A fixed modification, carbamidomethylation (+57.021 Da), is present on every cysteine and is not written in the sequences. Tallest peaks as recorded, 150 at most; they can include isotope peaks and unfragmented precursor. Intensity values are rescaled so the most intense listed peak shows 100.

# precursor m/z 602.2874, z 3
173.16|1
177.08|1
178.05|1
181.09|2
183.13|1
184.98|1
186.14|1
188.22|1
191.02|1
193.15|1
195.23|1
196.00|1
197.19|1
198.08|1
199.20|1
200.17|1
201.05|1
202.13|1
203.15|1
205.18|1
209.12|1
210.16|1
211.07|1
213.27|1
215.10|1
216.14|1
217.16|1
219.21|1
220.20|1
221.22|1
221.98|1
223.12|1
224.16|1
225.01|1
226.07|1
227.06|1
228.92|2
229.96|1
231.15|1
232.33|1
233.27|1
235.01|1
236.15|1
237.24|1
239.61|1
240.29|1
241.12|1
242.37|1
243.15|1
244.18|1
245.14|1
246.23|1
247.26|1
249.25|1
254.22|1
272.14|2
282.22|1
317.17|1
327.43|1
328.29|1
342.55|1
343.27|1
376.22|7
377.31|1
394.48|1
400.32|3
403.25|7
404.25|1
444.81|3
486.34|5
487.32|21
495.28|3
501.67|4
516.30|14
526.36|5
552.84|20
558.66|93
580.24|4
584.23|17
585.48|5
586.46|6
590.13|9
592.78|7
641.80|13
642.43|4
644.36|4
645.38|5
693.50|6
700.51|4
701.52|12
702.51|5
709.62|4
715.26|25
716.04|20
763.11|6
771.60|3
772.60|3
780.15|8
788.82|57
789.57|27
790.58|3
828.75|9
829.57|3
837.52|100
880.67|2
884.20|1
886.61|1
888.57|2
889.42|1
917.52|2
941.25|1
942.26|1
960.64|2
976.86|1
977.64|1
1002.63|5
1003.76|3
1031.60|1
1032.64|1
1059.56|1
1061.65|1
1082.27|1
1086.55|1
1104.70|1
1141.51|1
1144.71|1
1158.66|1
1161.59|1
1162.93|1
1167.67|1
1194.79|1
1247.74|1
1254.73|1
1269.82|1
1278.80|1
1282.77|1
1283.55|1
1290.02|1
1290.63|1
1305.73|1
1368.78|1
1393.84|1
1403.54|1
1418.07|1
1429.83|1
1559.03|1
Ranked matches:
  MPFFDK[+8.0142]NESGQLMSR[+10.0083]	99%
Mods: a heavy SILAC label on K6 and a heavy SILAC label on R15
Elemental formula: C65[13C]12H119N15[15N]6O24S2
Explained intensity: 66%
Cleavages seen: 11 of 14
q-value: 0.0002
Measured neutral mass: 1803.840 Da
Residues whose order the peaks leave open: K6-N7, E8-S9, S14-R15
Assigned peaks:
272.14 → y2+
403.25 → y3+
516.30 → y4+
644.36 → y5+
701.52 → y6+
584.23 → y10++
641.80 → y11++
715.26 → y12++
788.82 → y13++
526.36 → y13+++
837.52 → y14++
558.66 → y14+++
376.22 → b3+
444.81 → b7++
552.84 → b9++
645.38 → b11++
780.15 → y13-H2O++
495.28 → a4+
828.75 → y14-H2O++ or y14-NH3++
377.31 → b3+ iso1
404.25 → y3+ iso1
702.51 → y6+ iso1

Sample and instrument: The sample analysed here came from Staphylococcus aureus subsp. aureus str. Newman. Sample details: strain: Newman; material: cells; medium: chemically defined medium without methionine; treatment: methionine addition after methionine deprivation; dose: 10 mM methionine. The proteins had been digested by trypsin. Fragment tolerance: 0.5 m/z.